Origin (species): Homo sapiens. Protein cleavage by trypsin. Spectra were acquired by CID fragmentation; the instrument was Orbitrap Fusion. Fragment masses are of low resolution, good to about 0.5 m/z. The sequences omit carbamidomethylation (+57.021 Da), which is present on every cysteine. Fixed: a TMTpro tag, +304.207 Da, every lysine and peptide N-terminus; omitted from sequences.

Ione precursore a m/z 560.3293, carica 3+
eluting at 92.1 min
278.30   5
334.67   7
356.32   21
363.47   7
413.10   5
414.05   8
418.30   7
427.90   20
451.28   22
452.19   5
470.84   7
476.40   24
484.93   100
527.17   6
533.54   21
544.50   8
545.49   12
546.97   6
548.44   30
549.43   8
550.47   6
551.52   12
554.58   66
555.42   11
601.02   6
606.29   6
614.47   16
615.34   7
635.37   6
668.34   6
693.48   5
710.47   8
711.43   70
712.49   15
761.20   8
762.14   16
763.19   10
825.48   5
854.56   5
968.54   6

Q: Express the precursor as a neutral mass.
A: The value is 1677.966 Da, the product of (m/z − 1.00728) and 3.

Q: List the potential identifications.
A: IHIGENPYK
Probability correct: 0.99
Other contenders: none in contention

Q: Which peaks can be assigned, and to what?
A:
b2++	278.30
y3++	356.32
b4++	363.47
b1+	418.30
b5++	427.90
y1+	451.28
y1+ 13C	452.19
b6++	484.93
b7++	533.54
p-H2O+++	554.58
y2+	614.47
y2+ 13C	615.34
b3+	668.34
y3-H2O+	693.48
y3+	711.43
y3+ 13C	712.49
y4+	825.48
b5+	854.56
b6+	968.54

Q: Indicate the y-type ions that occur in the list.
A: y1, y2, y3 and y4.

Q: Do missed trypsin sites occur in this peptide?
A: No site was missed.

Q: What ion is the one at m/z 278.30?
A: At m/z 278.30 the ion is b2++, which denotes the first 2 residues (IH), charge 2+.

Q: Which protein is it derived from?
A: Zinc finger protein 629 (ZNF629, Q9UEG4), residues 590 to 598.